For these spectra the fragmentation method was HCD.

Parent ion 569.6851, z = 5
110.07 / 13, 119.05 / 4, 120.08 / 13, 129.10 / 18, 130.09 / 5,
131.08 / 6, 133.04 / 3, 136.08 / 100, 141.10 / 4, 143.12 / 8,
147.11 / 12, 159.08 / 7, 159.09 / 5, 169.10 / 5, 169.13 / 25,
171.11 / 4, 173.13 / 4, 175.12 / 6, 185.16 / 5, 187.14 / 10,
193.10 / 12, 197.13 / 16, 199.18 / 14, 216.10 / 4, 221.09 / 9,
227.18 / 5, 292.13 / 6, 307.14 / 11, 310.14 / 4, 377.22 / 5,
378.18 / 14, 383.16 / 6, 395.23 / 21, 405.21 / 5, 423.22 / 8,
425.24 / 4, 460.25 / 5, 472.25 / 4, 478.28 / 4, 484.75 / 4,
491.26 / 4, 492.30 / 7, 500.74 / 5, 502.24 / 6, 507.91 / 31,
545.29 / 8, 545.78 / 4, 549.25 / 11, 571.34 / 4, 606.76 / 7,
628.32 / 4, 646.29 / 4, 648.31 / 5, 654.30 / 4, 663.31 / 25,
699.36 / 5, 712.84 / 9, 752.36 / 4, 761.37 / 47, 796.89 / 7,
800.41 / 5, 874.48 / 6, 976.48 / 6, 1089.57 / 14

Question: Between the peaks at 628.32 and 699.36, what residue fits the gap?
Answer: The residue mass of alanine (A) is 71.04, which matches the gap of 71.04.

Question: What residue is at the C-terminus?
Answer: Lysine [K].

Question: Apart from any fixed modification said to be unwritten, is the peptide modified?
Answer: Yes. To report: deamidation on Q7, carbamidomethylation on C18 and carbamidomethylation on C25.

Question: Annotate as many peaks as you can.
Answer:
Imm-Y 136.08
y13++ 761.37
y13+++ 507.91
int. PV-CO 169.13
y11++ 663.31
y1-H2O+ 129.10
int. PV 197.13
b11+ 1089.57
y3+ 378.18
a2+ 199.18
Imm-H 110.07
int. GY-CO 193.10
y1+ 147.11
y2+ 307.14
y9++ 549.25
y12++ 712.84
int. GY 221.09
b11++ 545.29
y14++ 796.89
y10++ 606.76
int. SA 159.08
b8+ 874.48
int. SA-CO 131.08
int. AGY 292.13
y1-NH3+ 130.09
b2+ 227.18
int. AP 169.10
y7+ 800.41
y6+ 699.36
y5+ 628.32
int. PVLD 425.24
y4+ 491.26
int. SAG 216.10
y13-H2O++ 752.36
b4+ 478.28
b9-H2O++ 472.25
int. AP-CO 141.10
y11-H2O++ 654.30
Imm-C(cam) 133.04

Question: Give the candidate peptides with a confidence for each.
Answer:
  ILNHPGQ(+0.98)ISAGYAPVLDC(+57.02)HTAHIAC(+57.02)K, probability 0.85
  ILN(+0.98)HPGQISAGYAPVLDC(+57.02)HTAHIAC(+57.02)K, probability 0.10

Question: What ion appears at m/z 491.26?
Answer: That peak, m/z 491.26, is y4+: the last 4 residues (IACK), charge 1+.